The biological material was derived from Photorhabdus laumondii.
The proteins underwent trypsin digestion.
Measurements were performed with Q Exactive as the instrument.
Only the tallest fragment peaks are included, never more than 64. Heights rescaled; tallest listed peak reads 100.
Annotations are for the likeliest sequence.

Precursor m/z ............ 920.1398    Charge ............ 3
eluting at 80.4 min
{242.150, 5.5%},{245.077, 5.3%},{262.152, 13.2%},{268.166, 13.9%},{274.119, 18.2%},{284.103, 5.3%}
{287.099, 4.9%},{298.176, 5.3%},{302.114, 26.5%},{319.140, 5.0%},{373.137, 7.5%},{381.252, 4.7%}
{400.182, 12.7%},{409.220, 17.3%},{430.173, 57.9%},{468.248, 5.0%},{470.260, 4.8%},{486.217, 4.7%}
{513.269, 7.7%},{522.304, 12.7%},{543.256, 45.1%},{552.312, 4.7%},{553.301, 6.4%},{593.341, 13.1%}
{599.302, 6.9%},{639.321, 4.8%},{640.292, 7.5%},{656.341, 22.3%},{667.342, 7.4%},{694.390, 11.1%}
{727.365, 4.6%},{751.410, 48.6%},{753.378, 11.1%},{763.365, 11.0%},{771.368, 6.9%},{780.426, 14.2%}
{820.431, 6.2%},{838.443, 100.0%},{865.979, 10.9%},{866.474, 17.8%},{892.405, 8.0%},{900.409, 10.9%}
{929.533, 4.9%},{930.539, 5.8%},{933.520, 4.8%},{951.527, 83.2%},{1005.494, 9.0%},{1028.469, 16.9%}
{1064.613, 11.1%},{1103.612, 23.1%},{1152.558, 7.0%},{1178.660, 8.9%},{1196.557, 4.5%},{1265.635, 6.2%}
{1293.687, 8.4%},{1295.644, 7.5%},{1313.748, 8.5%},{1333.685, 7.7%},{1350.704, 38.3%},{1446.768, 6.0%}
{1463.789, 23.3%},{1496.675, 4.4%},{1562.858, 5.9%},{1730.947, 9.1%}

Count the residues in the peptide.
It contains 25 residues.

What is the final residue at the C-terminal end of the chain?
That is arginine (R).

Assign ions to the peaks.
262.152 = y2 +SR, 409.220 = y3 +F, 522.304 = y4 +L, 593.341 = y5 +A, 694.390 = y6 +T, 751.410 = y7 +G, 838.443 = y8 +S, 951.527 = y9 +L, 1064.613 = y10 +L, 1178.660 = y11 +N, 1293.687 = y12 +D, 1350.704 = y13 +G, 1463.789 = y14 +L, 1562.858 = y15 +V, 1730.947 = y17 +PA, 865.979 = y17(2+), 302.114 = b2 +DW, 430.173 = b3 +Q, 543.256 = b4 +L, 656.341 = b5 +L, 771.368 = b6 +D, 900.409 = b7 +E, 1028.469 = b8 +Q, 1196.557 = b10 +PA, 820.431 = y8-H2O, 933.520 = y9-H2O, 1333.685 = y13-NH3, 667.342 = y13-NH3(2+), 1446.768 = y14-NH3, 284.103 = b2-H2O, 639.321 = b5-NH3, 274.119 = a2, 242.150 = internal QL, 245.077 = internal DE, 268.166 = internal PAV, 287.099 = internal GDN, 373.137 = internal DEQ, 381.252 = internal PAVL, 400.182 = internal LGDN, 470.260 = internal QLLD, 486.217 = internal LDEQ, 553.301 = internal PAVLGD, 866.474 = y17(2+) 13C

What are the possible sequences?
DWQLLDEQPAVLGDNLLSGTALFSR
P(correct): 0.99

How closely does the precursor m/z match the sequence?
Calc. m/z 920.1397, error +0.1 ppm.

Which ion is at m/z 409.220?
It is y3 at m/z 409.220: the last 3 residues (FSR), charge 1+.